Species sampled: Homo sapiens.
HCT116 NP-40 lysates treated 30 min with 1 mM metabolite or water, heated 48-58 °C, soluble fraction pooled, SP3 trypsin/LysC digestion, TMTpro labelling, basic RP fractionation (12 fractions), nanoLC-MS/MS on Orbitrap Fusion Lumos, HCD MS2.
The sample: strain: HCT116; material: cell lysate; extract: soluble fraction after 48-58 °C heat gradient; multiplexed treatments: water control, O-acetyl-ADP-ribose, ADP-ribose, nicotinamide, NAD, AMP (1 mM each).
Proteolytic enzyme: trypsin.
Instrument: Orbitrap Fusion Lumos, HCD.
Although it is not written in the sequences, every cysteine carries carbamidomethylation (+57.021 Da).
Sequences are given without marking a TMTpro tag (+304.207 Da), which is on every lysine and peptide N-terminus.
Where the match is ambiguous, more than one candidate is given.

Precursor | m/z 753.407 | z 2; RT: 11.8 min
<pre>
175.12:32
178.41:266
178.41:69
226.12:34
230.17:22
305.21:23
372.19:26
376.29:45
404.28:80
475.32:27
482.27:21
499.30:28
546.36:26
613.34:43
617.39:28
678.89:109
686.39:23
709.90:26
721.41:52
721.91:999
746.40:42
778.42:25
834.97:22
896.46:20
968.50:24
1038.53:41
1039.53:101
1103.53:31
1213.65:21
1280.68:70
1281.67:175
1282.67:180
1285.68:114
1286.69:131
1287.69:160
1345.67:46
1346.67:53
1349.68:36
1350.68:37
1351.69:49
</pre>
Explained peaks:
mz,ion
175.12,y1
499.30,y4
613.34,y5
404.28,b1
475.32,b2
546.36,b3
617.39,b4
482.27,y4-NH3
896.46,y8-CH4SO
1038.53,y10-CH4SO
376.29,a1
721.41,p-CH4SO²⁺
305.21,tag ion
Candidates: {"VAAAM[+15.9949]ENPNLR": "90%"}
Molecular formula: C57[13C]7H109N17[15N]2O20S
Matched intensity: 14%
Protein: Cytosolic iron-sulfur assembly component 2A (CIAO2A, Q9H5X1)
Organism: Homo sapiens
Residues the ladder does not order: M5-E6, P8-L10